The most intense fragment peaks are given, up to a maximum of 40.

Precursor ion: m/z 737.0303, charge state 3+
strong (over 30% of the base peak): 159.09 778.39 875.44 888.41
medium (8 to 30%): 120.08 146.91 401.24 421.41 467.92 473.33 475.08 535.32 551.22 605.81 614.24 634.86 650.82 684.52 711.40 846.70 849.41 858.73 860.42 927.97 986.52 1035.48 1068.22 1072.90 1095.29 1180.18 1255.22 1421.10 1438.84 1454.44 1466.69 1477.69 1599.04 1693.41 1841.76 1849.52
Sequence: [TMT6plex]-VDEEGEFLWPGFGDNIR (probable)
Elemental formula: C98[13C]4H146N23[15N]O31 | Precursor mass error: +0.0 ppm | Share of listed intensity explained: 38% | Backbone bonds with an ion: 4 of 16 | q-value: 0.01 | Source protein: phosphoenolpyruvate carboxykinase (GTP) (MGAL_10B018446, A0A8B6CG53) | Protein positions: 541-557 | Taxon: Mytilus galloprovincialis | Observed mass: 2208.069 Da | Stretches of unproven order: V1-E6, L8-W9, G11-R17
Peak labels: 778.39 is y7 | 875.44 is y8 | 888.41 is b6 | 1035.48 is b7 | 860.42 is a6 | 120.08 is imm. F | 159.09 is imm. W

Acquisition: This one is from Mytilus galloprovincialis. Sample details: run type: fraction series; material: gills; mixed conditions: control, solvent control (acetone) and TDCPP 10 µg/L at 7 and 28 days; extract: high pH reversed-phase peptide fraction; fraction: fraction 3. Protein cleavage by trypsin. Acquired on LTQ Orbitrap Elite.